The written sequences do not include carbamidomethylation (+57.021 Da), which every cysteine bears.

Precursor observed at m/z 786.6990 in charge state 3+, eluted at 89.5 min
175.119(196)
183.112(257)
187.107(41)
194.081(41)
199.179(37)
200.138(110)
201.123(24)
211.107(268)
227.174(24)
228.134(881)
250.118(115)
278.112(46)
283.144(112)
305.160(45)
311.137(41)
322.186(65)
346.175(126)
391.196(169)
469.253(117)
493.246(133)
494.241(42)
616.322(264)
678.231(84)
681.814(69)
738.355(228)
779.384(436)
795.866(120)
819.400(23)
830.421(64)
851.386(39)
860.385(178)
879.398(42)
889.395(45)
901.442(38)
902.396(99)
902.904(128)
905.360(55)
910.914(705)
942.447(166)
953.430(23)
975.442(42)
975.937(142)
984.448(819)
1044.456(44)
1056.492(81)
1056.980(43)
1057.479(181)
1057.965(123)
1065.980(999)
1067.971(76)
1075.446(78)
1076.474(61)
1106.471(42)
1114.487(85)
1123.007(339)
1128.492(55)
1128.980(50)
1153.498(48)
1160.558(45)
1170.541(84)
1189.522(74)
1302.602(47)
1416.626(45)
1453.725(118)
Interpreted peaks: 175.119 -> y1; 322.186 -> y2; 469.253 -> y3; 616.322 -> y4; 779.384 -> y5; 942.447 -> y6; 1056.492 -> y7; 1170.541 -> y8; 1453.725 -> y11; 795.866 -> y12++; 860.385 -> y13++; 910.914 -> y14++; 984.448 -> y15++; 1065.980 -> y16++; 1123.007 -> y17++; 228.134 -> b2; 391.196 -> b3; 905.360 -> b7; 1302.602 -> b11; 1416.626 -> b12; 305.160 -> y2-NH3; 1153.498 -> y8-NH3; 851.386 -> y13-H2O++; 902.396 -> y14-NH3++; 975.442 -> y15-H2O++; 975.937 -> y15-NH3++; 1056.980 -> y16-H2O++; 1114.487 -> y17-NH3++; 211.107 -> b2-NH3; 200.138 -> a2; 250.118 -> internal-NY-CO; 278.112 -> internal-NY; 283.144 -> internal-YF-CO; 311.137 -> internal-YF; 902.904 -> y14-NH3++ M+1
Sequences that fit:
#1 LNYFTEDIGLNNYYFFFR plus a sodium ion in place of a proton (+21.982 Da), site not determined (0.90)
Taxon: Nasonia vitripennis; Observed mass: 2357.075 Da

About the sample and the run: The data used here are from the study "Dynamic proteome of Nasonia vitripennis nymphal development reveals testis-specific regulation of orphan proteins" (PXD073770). Source organism: Nasonia vitripennis. Protease for the digest: trypsin. Note that the instrument was Q Exactive HF.